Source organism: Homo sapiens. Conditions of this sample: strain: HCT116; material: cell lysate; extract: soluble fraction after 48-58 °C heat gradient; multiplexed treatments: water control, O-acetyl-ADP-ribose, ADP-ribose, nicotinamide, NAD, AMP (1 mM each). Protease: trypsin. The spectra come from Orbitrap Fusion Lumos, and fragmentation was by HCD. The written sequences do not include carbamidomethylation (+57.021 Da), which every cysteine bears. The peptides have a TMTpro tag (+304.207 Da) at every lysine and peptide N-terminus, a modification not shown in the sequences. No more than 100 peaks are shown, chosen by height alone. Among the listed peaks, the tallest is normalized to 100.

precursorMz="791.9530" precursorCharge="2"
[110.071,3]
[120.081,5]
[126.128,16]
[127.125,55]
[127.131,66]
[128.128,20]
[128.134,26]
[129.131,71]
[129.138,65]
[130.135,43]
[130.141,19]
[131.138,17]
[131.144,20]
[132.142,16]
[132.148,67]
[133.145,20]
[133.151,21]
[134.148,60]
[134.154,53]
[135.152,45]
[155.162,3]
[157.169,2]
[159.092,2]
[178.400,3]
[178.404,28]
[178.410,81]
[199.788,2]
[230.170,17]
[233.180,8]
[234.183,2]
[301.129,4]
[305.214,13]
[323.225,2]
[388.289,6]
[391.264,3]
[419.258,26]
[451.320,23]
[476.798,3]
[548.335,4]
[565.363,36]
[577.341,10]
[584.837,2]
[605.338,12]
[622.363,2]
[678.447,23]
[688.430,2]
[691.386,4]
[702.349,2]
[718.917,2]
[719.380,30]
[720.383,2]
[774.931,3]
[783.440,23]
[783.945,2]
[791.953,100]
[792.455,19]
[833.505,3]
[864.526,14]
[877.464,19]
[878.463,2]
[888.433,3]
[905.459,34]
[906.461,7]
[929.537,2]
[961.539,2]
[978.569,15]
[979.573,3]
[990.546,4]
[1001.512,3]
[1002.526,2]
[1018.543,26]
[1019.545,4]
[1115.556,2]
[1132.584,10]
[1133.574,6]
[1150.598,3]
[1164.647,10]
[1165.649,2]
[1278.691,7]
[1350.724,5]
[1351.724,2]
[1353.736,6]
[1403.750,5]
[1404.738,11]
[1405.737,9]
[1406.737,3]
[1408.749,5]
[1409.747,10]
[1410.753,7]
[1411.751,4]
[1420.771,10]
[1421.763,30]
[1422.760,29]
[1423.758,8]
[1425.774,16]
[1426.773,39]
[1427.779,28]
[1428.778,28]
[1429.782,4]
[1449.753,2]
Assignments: 451.320 -> y1+ +K | 565.363 -> y2+ +N | 678.447 -> y3+ +I | 864.526 -> y4+ +W | 978.569 -> y5+ +N | 1164.647 -> y6+ +W | 419.258 -> b1+ +N | 605.338 -> b2+ +W | 719.380 -> b3+ +N | 905.459 -> b4+ +W | 1018.543 -> b5+ +I | 1132.584 -> b6+ +N | 548.335 -> y2-NH3+ | 961.539 -> y5-NH3+ | 702.349 -> b3-NH3+ | 888.433 -> b4-NH3+ | 1001.512 -> b5-NH3+ | 1115.556 -> b6-NH3+ | 391.264 -> a1+ | 577.341 -> a2+ | 691.386 -> a3+ | 877.464 -> a4+ | 990.546 -> a5+ | 783.440 -> p-NH3++ | 791.953 -> p++ | 301.129 -> internal WN | 159.092 -> W immonium | 305.214 -> whole tag | 126.128 -> tag reporter | 127.125 -> tag reporter | 127.131 -> tag reporter | 128.128 -> tag reporter | 128.134 -> tag reporter | 129.131 -> tag reporter | 129.138 -> tag reporter | 130.135 -> tag reporter | 130.141 -> tag reporter | 131.138 -> tag reporter | 131.144 -> tag reporter | 132.142 -> tag reporter | 132.148 -> tag reporter | 133.145 -> tag reporter | 133.151 -> tag reporter | 134.148 -> tag reporter | 134.154 -> tag reporter | 135.152 -> tag reporter | 720.383 -> b3+ isotope | 783.945 -> p-NH3++ isotope | 792.455 -> p++ isotope | 878.463 -> a4+ isotope | 906.461 -> b4+ isotope | 979.573 -> y5+ isotope | 1019.545 -> b5+ isotope | 1165.649 -> y6+ isotope
What it could be:
#1 NWNWINK (high, 99%)
PTMs: only the fixed ones
Chemical formula: C62[13C]14H113N15[15N]4O17
Theoretical neutral mass: 1581.8913 Da
Explained intensity: 72%
Backbone bonds with an ion: 6 of 6
Protein: Hypoxia-inducible factor 1-alpha inhibitor (HIF1AN, Q9NWT6)